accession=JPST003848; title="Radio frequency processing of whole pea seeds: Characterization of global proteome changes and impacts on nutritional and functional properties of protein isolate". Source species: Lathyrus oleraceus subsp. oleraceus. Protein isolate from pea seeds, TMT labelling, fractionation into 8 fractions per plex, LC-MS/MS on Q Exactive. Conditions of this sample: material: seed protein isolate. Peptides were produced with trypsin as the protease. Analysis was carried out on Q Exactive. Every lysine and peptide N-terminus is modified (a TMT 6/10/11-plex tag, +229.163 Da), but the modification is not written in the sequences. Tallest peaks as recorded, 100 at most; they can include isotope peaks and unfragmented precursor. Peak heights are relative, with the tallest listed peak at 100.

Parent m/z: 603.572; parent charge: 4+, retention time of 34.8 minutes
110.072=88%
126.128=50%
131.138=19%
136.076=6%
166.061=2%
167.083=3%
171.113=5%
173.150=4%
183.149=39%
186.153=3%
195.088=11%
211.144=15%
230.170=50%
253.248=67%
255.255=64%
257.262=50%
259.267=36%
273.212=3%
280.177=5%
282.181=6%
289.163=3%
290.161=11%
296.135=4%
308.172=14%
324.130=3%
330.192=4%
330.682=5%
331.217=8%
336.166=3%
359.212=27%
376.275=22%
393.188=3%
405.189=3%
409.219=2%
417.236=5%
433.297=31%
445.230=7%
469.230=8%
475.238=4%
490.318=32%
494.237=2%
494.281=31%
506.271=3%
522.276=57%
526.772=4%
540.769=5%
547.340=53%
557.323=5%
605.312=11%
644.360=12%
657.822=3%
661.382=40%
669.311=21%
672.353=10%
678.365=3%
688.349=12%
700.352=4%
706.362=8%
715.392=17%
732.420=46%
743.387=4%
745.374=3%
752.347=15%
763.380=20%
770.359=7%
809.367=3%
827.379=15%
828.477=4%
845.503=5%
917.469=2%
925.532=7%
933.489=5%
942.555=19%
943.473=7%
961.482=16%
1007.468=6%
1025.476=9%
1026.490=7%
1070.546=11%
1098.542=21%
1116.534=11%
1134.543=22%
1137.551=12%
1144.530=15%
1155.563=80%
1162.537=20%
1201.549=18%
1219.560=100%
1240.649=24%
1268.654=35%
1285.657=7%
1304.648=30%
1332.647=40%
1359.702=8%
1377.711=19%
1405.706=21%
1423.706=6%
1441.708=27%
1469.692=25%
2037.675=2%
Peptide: EYM(ox)TGPTHGIHPLANGGGK - almost certain
Modified residues: oxidation on M3
Elemental formula: C100[13C]8H169N27[15N]2O31S
Theoretical neutral mass: 2410.2469 Da
Intensity explained: 74%
Cleavages seen: 17 of 18
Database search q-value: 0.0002
Protein's organism: Pisum sativum
Annotated peaks: 376.275 is y1 | 433.297 is y2 | 490.318 is y3 | 547.340 is y4 | 661.382 is y5 | 732.420 is y6 | 845.503 is y7 | 942.555 is y8 | 359.212 is b1 | 522.276 is b2 | 669.311 is b3 | 770.359 is b4 | 827.379 is b5 | 1025.476 is b7 | 1162.537 is b8 | 1219.560 is b9 | 1332.647 is b10 | 1469.692 is b11 | 961.482 is b16(2+) | 644.360 is y5-NH3 | 715.392 is y6-NH3 | 828.477 is y7-NH3 | 925.532 is y8-NH3 | 605.312 is b3-CH4SO | 706.362 is b4-CH4SO | 752.347 is b4-H2O | 763.380 is b5-CH4SO | 809.367 is b5-H2O | 1007.468 is b7-H2O | 1098.542 is b8-CH4SO | 1144.530 is b8-H2O | 1155.563 is b9-CH4SO | 1201.549 is b9-H2O | 1268.654 is b10-CH4SO | 657.822 is b10-H2O(2+) | 1405.706 is b11-CH4SO | 331.217 is a1 | 494.281 is a2 | 1134.543 is a8 | 1304.648 is a10 | 1441.708 is a11 | 171.113 is int(GI) | 183.149 is int(PL-CO) | 195.088 is int(HG) | 211.144 is int(PL) | 282.181 is int(PLA) | 296.135 is int(THG) | 308.172 is int(HGI) | 336.166 is int(PTH) | 393.188 is int(GPTH) | 409.219 is int(THGI) | 445.230 is int(HGIH) | 506.271 is int(PTHGI) | 110.072 is H immonium | 136.076 is Y immonium | 230.170 is intact tag | 126.128 is reporter ion | 131.138 is reporter ion